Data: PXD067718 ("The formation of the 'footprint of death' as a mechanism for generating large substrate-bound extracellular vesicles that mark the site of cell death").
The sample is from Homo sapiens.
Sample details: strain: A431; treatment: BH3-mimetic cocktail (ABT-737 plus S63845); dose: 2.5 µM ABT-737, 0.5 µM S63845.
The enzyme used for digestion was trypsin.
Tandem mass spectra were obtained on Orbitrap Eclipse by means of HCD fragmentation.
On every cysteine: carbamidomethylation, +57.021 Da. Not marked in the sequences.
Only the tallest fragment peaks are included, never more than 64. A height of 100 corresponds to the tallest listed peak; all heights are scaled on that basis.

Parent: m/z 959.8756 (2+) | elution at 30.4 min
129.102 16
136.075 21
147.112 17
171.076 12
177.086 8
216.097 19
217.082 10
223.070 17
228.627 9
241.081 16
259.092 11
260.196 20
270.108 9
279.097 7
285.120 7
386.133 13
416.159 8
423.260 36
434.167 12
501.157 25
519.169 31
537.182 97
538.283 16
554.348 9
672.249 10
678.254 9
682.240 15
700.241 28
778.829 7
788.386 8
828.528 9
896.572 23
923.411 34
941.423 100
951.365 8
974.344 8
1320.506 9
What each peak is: y2 (177.086) | b3 (216.097) | b5 (434.167) | b7 (678.254) | b9 (951.365) | b5-H2O (416.159)
Top hit: SGAMSPM(ox)SWNSDASTSEAS
Estimated probability: 90%
Mods: oxidation on M7
Monoisotopic mass: 1917.7357 Da
Precursor error: +0.5 ppm
Protein's organism: Homo sapiens
Precursor neutral mass: 1917.737 Da